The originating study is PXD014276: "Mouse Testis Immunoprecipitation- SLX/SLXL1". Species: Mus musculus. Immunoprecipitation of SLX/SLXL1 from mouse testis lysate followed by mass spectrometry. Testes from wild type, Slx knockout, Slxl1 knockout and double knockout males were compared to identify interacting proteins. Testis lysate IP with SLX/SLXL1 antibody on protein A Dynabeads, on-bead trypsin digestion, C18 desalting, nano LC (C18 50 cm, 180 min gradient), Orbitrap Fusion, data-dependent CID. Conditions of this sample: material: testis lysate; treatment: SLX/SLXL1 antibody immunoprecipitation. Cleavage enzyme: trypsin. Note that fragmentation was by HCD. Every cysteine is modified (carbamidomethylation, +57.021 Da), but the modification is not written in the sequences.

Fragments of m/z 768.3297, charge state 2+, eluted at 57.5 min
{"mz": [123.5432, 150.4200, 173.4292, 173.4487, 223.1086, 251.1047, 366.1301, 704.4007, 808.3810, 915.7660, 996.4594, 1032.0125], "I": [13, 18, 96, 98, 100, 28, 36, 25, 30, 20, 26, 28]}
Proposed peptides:
  SYDSSTSANEAFEK, 0.90
Elemental formula: C64H94N16O28; Intensity explained: 42%; Bonds covered: 4 of 13; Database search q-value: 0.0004; Observed mass: 1534.645 Da
Assignments: a2 (223.1086), b2 (251.1047), b3 (366.1301), y7 (808.3810), y9 (996.4594)